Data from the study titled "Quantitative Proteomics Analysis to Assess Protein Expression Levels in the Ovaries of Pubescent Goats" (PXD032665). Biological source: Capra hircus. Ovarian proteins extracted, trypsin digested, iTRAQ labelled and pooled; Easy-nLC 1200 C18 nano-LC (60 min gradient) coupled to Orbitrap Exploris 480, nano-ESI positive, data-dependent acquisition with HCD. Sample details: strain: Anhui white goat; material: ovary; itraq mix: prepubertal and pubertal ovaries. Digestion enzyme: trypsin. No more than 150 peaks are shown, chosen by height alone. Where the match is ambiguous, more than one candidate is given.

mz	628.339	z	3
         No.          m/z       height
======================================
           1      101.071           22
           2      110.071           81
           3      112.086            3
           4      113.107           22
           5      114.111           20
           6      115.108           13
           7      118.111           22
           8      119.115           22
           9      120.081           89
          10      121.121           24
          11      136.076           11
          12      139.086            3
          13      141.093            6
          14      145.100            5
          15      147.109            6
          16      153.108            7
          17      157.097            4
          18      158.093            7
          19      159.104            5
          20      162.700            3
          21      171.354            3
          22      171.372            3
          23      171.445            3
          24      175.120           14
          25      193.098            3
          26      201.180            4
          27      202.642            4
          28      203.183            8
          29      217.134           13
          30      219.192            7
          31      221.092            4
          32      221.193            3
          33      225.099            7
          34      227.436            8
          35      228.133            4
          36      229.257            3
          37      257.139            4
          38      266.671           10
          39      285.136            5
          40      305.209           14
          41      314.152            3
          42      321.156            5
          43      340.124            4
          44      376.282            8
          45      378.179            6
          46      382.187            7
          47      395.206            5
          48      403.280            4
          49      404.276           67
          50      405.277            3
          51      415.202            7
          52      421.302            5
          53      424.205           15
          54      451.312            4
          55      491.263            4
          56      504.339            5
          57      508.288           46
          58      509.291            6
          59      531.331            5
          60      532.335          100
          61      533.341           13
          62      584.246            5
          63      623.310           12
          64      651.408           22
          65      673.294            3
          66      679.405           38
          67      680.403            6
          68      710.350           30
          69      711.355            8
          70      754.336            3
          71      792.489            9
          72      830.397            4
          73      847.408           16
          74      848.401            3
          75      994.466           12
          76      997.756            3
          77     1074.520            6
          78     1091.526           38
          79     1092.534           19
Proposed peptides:
- [iTRAQ8plex]-VQFIPFHSDLGYR 0.99
Modified residues: an iTRAQ 8-plex tag on the N-terminus
Formula: C82[13C]7H131N22[15N]O22
Monoisotopic mass: 1882.0044 Da
Explained intensity: 76%
Bond coverage: 11 of 12
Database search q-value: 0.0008
Observed mass: 1881.995 Da
Stretches of unproven order: G11-Y12
Ions assigned:
m/z 175.120: y1
m/z 395.206: y3
m/z 508.288: y4
m/z 623.310: y5
m/z 710.350: y6
m/z 847.408: y7
m/z 424.205: y7^2+
m/z 994.466: y8
m/z 1091.526: y9
m/z 404.276: b1
m/z 532.335: b2
m/z 679.405: b3
m/z 792.489: b4
m/z 158.093: y1-NH3
m/z 321.156: y2-NH3
m/z 378.179: y3-NH3
m/z 491.263: y4-NH3
m/z 415.202: y7-H2O^2+
m/z 1074.520: y9-NH3
m/z 376.282: a1
m/z 504.339: a2
m/z 651.408: a3
m/z 193.098: int(GY-CO)
m/z 221.092: int(GY)
m/z 225.099: int(HS)
m/z 257.139: int(FH-CO)
m/z 285.136: int(FH)
m/z 340.124: int(HSD)
m/z 382.187: int(PFH)
m/z 584.246: int(PFHSD)
m/z 101.071: Q immonium
m/z 110.071: H immonium
m/z 112.086: R-NH3 immonium
m/z 136.076: Y immonium
m/z 113.107: reporter
m/z 114.111: reporter
m/z 115.108: reporter
m/z 118.111: reporter
m/z 119.115: reporter
m/z 121.121: reporter
m/z 405.277: b1 iso1
m/z 509.291: y4 iso1
m/z 533.341: b2 iso1
m/z 680.403: b3 iso1
m/z 711.355: y6 iso1
m/z 1092.534: y9 iso1